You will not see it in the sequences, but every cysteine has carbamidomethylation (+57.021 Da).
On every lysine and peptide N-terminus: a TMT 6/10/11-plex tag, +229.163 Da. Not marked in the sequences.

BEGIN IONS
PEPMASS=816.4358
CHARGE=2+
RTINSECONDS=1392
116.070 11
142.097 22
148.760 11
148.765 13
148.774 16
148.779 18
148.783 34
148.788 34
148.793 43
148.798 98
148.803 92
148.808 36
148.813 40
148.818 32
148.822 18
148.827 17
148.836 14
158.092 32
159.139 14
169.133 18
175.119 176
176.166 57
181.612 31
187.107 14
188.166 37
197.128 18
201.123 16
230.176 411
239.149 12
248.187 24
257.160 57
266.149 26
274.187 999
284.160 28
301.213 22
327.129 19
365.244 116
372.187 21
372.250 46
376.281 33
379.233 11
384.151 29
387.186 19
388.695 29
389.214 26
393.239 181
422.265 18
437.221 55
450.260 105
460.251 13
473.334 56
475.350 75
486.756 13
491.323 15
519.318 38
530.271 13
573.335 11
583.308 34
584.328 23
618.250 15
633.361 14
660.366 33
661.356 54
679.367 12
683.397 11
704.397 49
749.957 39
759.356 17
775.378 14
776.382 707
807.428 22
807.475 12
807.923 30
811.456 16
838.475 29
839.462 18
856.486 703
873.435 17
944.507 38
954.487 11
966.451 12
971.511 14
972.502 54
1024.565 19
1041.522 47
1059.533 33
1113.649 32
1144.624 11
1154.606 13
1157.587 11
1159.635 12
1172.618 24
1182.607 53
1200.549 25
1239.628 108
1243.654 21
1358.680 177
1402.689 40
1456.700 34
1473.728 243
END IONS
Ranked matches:
* YGPNDPVSLADVR	very high, 99%
Modified residues: only the fixed ones | Calculated mass: 1630.8518 Da | Mass error: +3.2 ppm | Explained intensity: 67% | Cleavages seen: 11 of 12 | Protein: Mannonate dehydratase (uxuA, Q8XEG9) | Measured neutral mass: 1630.857 Da
Ion assignments:
* 158.092 = y1-NH3
* 169.133 = internal-PV-CO
* 175.119 = y1
* 187.107 = internal-VS
* 197.128 = internal-PV
* 201.123 = internal-SL
* 257.160 = y2-NH3
* 266.149 = internal-PVS-H2O
* 274.187 = y2
* 284.160 = internal-PVS
* 327.129 = internal-PND
* 365.244 = a1
* 372.187 = y3-NH3
* 384.151 = internal-GPND
* 387.186 = internal-SLAD
* 389.214 = y3
* 393.239 = b1
* 422.265 = a2
* 450.260 = b2
* 460.251 = y4
* 519.318 = a3
* 573.335 = y5
* 583.308 = y11-NH3^2+
* 660.366 = y6
* 661.356 = b4
* 759.356 = b5-NH3
* 776.382 = b5
* 807.428 = precursor-H2O^2+
* 807.923 = precursor-NH3^2+
* 838.475 = y8-H2O
* 839.462 = y8-NH3
* 856.486 = y8
* 873.435 = b6
* 944.507 = a7
* 954.487 = b7-H2O
* 971.511 = y9
* 972.502 = b7
* 1041.522 = b8-H2O
* 1059.533 = b8
* 1144.624 = a9
* 1154.606 = b9-H2O
* 1172.618 = b9
* 1182.607 = y11
* 1239.628 = y12
* 1243.654 = b10
* 1358.680 = b11

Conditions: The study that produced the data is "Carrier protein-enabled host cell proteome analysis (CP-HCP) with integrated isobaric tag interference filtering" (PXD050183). The analysed material came from Escherichia coli. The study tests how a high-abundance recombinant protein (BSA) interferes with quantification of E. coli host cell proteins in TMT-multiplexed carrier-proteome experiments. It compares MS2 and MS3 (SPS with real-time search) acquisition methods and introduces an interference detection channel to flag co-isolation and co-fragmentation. Conditions of this sample: strain: DH5-alpha; material: cell lysate digest; medium: LB broth. The protease used was trypsin. MS instrument: Orbitrap Fusion | fragmentation: HCD.